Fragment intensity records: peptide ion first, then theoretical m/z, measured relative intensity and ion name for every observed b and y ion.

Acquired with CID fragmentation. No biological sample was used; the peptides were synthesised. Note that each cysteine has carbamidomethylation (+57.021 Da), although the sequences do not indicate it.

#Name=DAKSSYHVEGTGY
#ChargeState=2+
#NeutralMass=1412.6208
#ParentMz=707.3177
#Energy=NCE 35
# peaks
239.103 : 120 "y2"
315.166 : 60 "b3"
340.150 : 80 "y3"
381.674 : 20 "y7++"
395.180 : 60 "b7++"
397.172 : 150 "y4"
402.198 : 100 "b4"
444.714 : 90 "b8++"
463.206 : 20 "y8++"
489.230 : 60 "b5"
506.722 : 40 "y9++"
509.235 : 230 "b9++"
526.214 : 350 "y5"
537.746 : 150 "b10++"
550.238 : 50 "y10++"
588.270 : 370 "b11++"
614.286 : 719 "y11++"
616.781 : 340 "b12++"
625.283 : 350 "y6"
649.804 : 729 "y12++"
652.294 : 290 "b6"
762.342 : 539 "y7"
789.353 : 500 "b7"
888.421 : 999 "b8"
925.405 : 170 "y8"
1012.437 : 220 "y9"
1017.464 : 699 "b9"
1074.485 : 170 "b10"
1099.469 : 699 "y10"
1175.533 : 80 "b11"
1227.564 : 40 "y11"
1232.554 : 30 "b12"

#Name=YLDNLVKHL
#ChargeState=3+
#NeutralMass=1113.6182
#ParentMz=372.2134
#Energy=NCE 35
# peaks
132.102 : 20 "y1"
269.161 : 20 "y2"
277.155 : 120 "b2"
362.229 : 110 "y6++"
392.182 : 20 "b3"
397.256 : 30 "y3"
419.743 : 999 "y7++"
476.285 : 649 "y8++"
492.269 : 40 "b8++"
496.324 : 30 "y4"
506.225 : 10 "b4"
619.309 : 10 "b5"

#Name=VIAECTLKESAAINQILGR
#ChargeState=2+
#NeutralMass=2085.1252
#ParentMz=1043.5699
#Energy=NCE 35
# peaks
345.224 : 50 "y3"
413.239 : 40 "b4"
458.309 : 60 "y4"
478.288 : 20 "y9++"
521.804 : 40 "y10++"
522.773 : 30 "b9++"
566.289 : 40 "b10++"
573.270 : 30 "b5"
586.367 : 90 "y5"
637.326 : 20 "b12++"
650.373 : 40 "y12++"
674.318 : 110 "b6"
693.869 : 20 "b13++"
700.410 : 410 "y6"
706.915 : 40 "y13++"
750.890 : 30 "b14++"
757.438 : 20 "y14++"
787.402 : 150 "b7"
813.494 : 270 "y7"
814.919 : 140 "b15++"
837.454 : 250 "y15++"
871.461 : 20 "b16++"
884.531 : 450 "y8"
901.975 : 70 "y16++"
915.497 : 130 "b8"
937.494 : 420 "y17++"
955.568 : 340 "y9"
956.514 : 220 "b18++"
994.036 : 60 "y18++"
1131.571 : 80 "b10"
1171.643 : 999 "y11"
1202.609 : 120 "b11"
1273.646 : 70 "b12"
1299.738 : 669 "y12"
1386.730 : 140 "b13"
1412.822 : 190 "y13"
1500.773 : 30 "b14"
1513.870 : 110 "y14"
1628.831 : 20 "b15"
1673.900 : 70 "y15"
1741.915 : 30 "b16"
1802.943 : 20 "y16"
1854.999 : 40 "b17"
1912.021 : 20 "b18"

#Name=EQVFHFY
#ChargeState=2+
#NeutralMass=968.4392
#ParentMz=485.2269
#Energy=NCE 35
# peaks
182.081 : 649 "y1"
258.108 : 150 "b2"
321.156 : 10 "b5++"
329.150 : 130 "y2"
357.177 : 200 "b3"
394.690 : 420 "b6++"
420.706 : 30 "y6++"
466.208 : 490 "y3"
613.277 : 999 "y4"
641.304 : 30 "b5"
712.345 : 509 "y5"
788.373 : 320 "b6"

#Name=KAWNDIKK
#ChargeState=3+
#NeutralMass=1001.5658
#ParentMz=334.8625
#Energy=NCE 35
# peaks
147.113 : 55 "y1"
194.650 : 999 "y3++"
275.208 : 166 "y2"
388.292 : 55 "y3"
402.224 : 222 "y6++"
437.743 : 833 "y7++"
615.289 : 278 "b5"

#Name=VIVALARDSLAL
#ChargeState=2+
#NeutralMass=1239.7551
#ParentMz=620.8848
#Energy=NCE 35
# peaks
203.139 : 70 "y2"
213.160 : 20 "b2"
312.228 : 20 "b3"
316.223 : 30 "y3"
383.265 : 30 "b4"
463.277 : 40 "b9++"
496.349 : 70 "b5"
514.809 : 40 "y10++"
518.282 : 20 "y5"
519.819 : 250 "b10++"
555.338 : 999 "b11++"
567.386 : 40 "b6"
674.383 : 50 "y6"
723.488 : 40 "b7"
745.420 : 110 "y7"
838.515 : 20 "b8"
858.504 : 50 "y8"
925.547 : 120 "b9"
929.541 : 50 "y9"
1028.610 : 60 "y10"
1038.631 : 340 "b10"
1109.668 : 80 "b11"

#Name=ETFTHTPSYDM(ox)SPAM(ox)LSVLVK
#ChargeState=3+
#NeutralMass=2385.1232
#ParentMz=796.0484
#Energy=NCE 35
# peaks
246.181 : 37 "y2"
359.265 : 111 "y3"
403.246 : 25 "y7++"
458.334 : 62 "y4"
487.291 : 938 "y9++"
530.807 : 296 "y10++"
532.738 : 12 "b9++"
545.366 : 173 "y5"
590.251 : 86 "b10++"
604.325 : 185 "y11++"
616.273 : 49 "b5"
658.450 : 173 "y6"
661.838 : 210 "y12++"
663.769 : 173 "b11++"
707.285 : 444 "b12++"
717.320 : 111 "b6"
743.370 : 160 "y13++"
755.811 : 37 "b13++"
786.886 : 197 "y14++"
805.485 : 99 "y7"
835.412 : 160 "y15++"
864.848 : 49 "b15++"
876.522 : 99 "y8"
885.936 : 86 "y16++"
901.405 : 74 "b8"
921.390 : 111 "b16++"
954.466 : 37 "y17++"
964.906 : 49 "b17++"
973.575 : 999 "y9"
1004.990 : 123 "y18++"
1014.440 : 99 "b18++"
1060.607 : 407 "y10"
1064.468 : 111 "b9"
1070.982 : 247 "b19++"
1078.524 : 210 "y19++"
1120.516 : 308 "b20++"
1179.495 : 123 "b10"
1207.642 : 37 "y11"
1322.669 : 37 "y12"
1326.531 : 74 "b11"
1413.563 : 197 "b12"

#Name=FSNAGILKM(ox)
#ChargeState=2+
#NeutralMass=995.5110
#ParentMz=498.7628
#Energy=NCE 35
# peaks
166.053 : 710 "y1"
235.108 : 184 "b2"
260.662 : 79 "y4++"
294.148 : 342 "y2"
349.151 : 184 "b3"
381.713 : 184 "y7++"
407.232 : 999 "y3"
416.240 : 131 "b8++"
420.188 : 315 "b4"
425.229 : 263 "y8++"
477.209 : 342 "b5"
520.316 : 237 "y4"
577.338 : 920 "y5"
590.293 : 184 "b6"
648.375 : 421 "y6"
703.377 : 237 "b7"
762.418 : 394 "y7"
831.472 : 579 "b8"
849.450 : 184 "y8"

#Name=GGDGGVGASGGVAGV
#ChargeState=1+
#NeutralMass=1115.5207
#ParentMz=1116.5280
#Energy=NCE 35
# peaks
443.188 : 30 "b6"
500.210 : 89 "b7"
546.288 : 149 "y7"
571.247 : 60 "b8"
617.325 : 104 "y8"
658.279 : 119 "b9"
674.347 : 581 "y9"
715.301 : 89 "b10"
772.322 : 89 "b11"
773.415 : 149 "y10"
830.437 : 104 "y11"
871.390 : 820 "b12"
887.458 : 194 "y12"
942.428 : 999 "b13"
999.449 : 358 "b14"
1002.485 : 89 "y13"

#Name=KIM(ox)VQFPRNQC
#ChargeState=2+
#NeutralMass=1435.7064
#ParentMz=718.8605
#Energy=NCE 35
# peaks
488.290 : 83 "b4"
565.811 : 42 "b9++"
577.251 : 83 "y4"
598.271 : 166 "y9++"
616.349 : 83 "b5"
629.840 : 333 "b10++"
654.813 : 125 "y10++"
674.304 : 999 "y5"
763.417 : 208 "b6"
821.372 : 666 "y6"
949.431 : 458 "y7"
1048.499 : 375 "y8"
1195.535 : 291 "y9"
1308.619 : 125 "y10"

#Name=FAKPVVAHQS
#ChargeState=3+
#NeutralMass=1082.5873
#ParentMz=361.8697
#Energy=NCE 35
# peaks
219.113 : 40 "b2"
221.606 : 20 "y4++"
234.108 : 30 "y2"
271.140 : 110 "y5++"
272.168 : 60 "b5++"
321.702 : 130 "b6++"
347.208 : 30 "b3"
357.221 : 10 "b7++"
371.167 : 30 "y3"
425.750 : 50 "b8++"
433.248 : 80 "y8++"
442.204 : 999 "y4"
444.261 : 20 "b4"
468.767 : 180 "y9++"
489.780 : 70 "b9++"
541.273 : 140 "y5"
543.329 : 180 "b5"
642.397 : 20 "b6"
737.394 : 20 "y7"

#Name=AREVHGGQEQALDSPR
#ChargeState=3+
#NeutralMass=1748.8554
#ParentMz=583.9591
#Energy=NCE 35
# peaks
175.119 : 61 "y1"
228.146 : 46 "b2"
272.172 : 108 "y2"
297.161 : 138 "b5++"
325.672 : 77 "b6++"
329.680 : 61 "y6++"
354.183 : 46 "b7++"
357.188 : 108 "b3"
359.204 : 922 "y3"
393.709 : 15 "y7++"
418.212 : 415 "b8++"
456.257 : 246 "b4"
474.231 : 507 "y4"
482.733 : 799 "b9++"
522.259 : 31 "y9++"
546.763 : 815 "b10++"
550.770 : 31 "y10++"
587.315 : 31 "y5"
593.315 : 476 "b5"
638.823 : 261 "b12++"
647.810 : 169 "y12++"
650.337 : 77 "b6"
658.352 : 692 "y6"
696.337 : 999 "b13++"
697.345 : 230 "y13++"
707.358 : 123 "b7"
739.853 : 92 "b14++"
761.866 : 31 "y14++"
786.410 : 353 "y7"
788.379 : 31 "b15++"
835.417 : 92 "b8"
915.453 : 215 "y8"
964.460 : 92 "b9"
1100.533 : 31 "y10"
1157.555 : 108 "y11"